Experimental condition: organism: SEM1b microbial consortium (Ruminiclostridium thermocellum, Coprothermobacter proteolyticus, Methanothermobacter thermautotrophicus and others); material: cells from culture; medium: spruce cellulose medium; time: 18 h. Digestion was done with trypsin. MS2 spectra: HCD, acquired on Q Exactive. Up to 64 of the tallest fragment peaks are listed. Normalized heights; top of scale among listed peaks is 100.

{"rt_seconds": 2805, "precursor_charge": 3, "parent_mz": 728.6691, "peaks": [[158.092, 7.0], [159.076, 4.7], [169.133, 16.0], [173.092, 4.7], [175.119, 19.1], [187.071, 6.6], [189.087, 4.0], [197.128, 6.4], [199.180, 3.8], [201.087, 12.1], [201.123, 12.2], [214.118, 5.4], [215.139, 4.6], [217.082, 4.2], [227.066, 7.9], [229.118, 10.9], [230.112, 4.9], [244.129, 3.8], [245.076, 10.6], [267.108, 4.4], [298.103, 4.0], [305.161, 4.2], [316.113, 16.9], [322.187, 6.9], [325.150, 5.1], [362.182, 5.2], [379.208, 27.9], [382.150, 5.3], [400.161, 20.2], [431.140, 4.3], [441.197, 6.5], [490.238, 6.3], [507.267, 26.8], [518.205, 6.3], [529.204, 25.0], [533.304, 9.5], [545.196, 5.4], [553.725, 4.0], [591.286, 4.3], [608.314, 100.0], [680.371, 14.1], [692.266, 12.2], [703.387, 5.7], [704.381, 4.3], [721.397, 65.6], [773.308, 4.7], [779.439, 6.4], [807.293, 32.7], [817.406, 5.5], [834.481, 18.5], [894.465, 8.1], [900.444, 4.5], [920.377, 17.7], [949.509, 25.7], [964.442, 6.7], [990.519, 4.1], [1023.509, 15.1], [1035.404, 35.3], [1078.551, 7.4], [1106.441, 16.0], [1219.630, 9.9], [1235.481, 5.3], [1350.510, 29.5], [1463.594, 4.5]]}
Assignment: DFHEYDLDAEDLLTQGFR
Estimated confidence: confident
Formula: C97H138N24O34
Calculated mass: 2182.9807 Da
Precursor error: +2.2 ppm
Matched intensity: 83%
Bond coverage: 15 of 17
Protein: N(4)-bis(aminopropyl)spermidine synthase (bpsA, B5Y8E1)
Organism: Coprothermobacter proteolyticus
Measured neutral mass: 2182.985 Da
Peak identities: 158.092 -> y1-NH3, 159.076 -> int(DA-CO), 173.092 -> int(AE-CO), 175.119 -> y1, 187.071 -> int(DA), 197.128 -> int(LT-H2O), 201.087 -> int(AE), 201.123 -> int(DL-CO), 215.139 -> int(LT), 217.082 -> int(ED-CO), 227.066 -> int(ED-H2O), 229.118 -> int(DL), 230.112 -> int(TQ), 245.076 -> int(ED), 267.108 -> int(HE), 298.103 -> int(DAE-H2O), 305.161 -> y2-NH3, 316.113 -> int(DAE), 322.187 -> y2, 362.182 -> y3-NH3, 379.208 -> y3, 382.150 -> b3-H2O, 400.161 -> b3, 431.140 -> int(DAED), 490.238 -> y4-NH3, 507.267 -> y4, 518.205 -> b8 2+, 529.204 -> b4, 545.196 -> int(HEYD), 553.725 -> b9 2+, 591.286 -> y5-NH3, 608.314 -> y5, 692.266 -> b5, 703.387 -> y6-H2O, 721.397 -> y6, 807.293 -> b6, 834.481 -> y7, 920.377 -> b7, 949.509 -> y8, 1035.404 -> b8, 1078.551 -> y9, 1106.441 -> b9, 1235.481 -> b10, 1350.510 -> b11, 1463.594 -> b12